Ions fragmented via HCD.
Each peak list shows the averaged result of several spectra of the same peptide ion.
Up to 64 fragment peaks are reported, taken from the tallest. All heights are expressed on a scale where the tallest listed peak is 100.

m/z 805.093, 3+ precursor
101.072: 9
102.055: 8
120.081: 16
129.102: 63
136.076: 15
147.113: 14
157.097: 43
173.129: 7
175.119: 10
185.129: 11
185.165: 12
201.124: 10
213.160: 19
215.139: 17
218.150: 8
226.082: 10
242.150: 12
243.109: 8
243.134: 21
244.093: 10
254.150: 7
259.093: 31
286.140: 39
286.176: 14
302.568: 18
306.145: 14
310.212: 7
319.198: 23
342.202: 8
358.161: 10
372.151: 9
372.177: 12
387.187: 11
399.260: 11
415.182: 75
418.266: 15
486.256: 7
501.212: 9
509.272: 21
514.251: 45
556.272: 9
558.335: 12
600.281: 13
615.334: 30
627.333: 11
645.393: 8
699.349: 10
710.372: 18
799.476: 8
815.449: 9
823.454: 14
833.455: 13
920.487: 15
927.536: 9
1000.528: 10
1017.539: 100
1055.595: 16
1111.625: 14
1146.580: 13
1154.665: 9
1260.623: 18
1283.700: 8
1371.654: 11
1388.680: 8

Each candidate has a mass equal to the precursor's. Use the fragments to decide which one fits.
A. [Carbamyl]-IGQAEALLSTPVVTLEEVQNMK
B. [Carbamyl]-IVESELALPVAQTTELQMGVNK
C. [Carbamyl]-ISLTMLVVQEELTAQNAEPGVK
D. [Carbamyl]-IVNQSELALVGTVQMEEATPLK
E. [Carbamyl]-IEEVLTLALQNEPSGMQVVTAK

E.

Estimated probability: 99%
Peak annotations: {"imm Q": 101.07, "imm E": 102.06, "a1": 129.10, "y1": 147.11, "b1": 157.10, "int. LA": 185.13, "int. VL-CO": 185.17, "y2-NH3": 201.12, "int. VL": 213.16, "int. LT": 215.14, "y2": 218.15, "int. NE-H2O": 226.08, "int. LQ": 242.15, "int. QN": 243.11, "int. NE": 244.09, "int. EE": 259.09, "b2": 286.14, "int. TLA": 286.18, "y3": 319.20, "int. EVL": 342.20, "int. EEV": 358.16, "int. QNE": 372.15, "a3": 387.19, "int. LTLA": 399.26, "b3": 415.18, "y4": 418.27, "a4": 486.26, "int. PSGMQ": 501.21, "y10^2": 509.27, "b4": 514.25, "int. PSGMQV": 600.28, "b5": 627.33, "y6": 645.39, "b6-H2O": 710.37, "y8-H2O": 815.45, "b7-H2O": 823.45, "y8": 833.46, "y9": 920.49, "y10": 1017.54, "y11": 1146.58, "y12": 1260.62, "y13-NH3": 1371.65, "y13": 1388.68}